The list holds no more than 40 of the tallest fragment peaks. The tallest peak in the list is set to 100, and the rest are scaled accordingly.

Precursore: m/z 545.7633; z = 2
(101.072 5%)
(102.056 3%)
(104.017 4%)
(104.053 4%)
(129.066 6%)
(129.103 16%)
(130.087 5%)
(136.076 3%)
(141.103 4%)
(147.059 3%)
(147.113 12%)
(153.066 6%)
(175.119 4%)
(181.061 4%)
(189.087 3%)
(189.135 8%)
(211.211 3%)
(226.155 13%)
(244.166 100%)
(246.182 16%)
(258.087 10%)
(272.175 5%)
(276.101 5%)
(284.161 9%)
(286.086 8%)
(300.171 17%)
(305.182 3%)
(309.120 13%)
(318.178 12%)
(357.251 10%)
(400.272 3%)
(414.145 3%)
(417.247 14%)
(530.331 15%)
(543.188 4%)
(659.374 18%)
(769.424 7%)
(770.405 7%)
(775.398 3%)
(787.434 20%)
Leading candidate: EC[+71.0371]QELVE[+14.0157]R
Confidence: 0.35
Precursor neutral mass: 1089.512 Da
Fragment ions:
175.119	y1 +R
318.178	y2 +E[+14.0157]
417.247	y3 +V
530.331	y4 +L
659.374	y5 +E
787.434	y6 +Q
300.171	y2-H2O
769.424	y6-H2O
770.405	y6-NH3
286.086	b2-H2O
414.145	b3-H2O
543.188	b4-H2O
102.056	a1
276.101	a2
101.072	immonium Q

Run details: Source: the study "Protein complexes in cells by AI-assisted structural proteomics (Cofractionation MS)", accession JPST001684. Sampled organism(s): Bacillus subtilis subsp. subtilis str. 168. Sample conditions: strain: 168. The proteins underwent trypsin digestion. Data were collected on Q Exactive.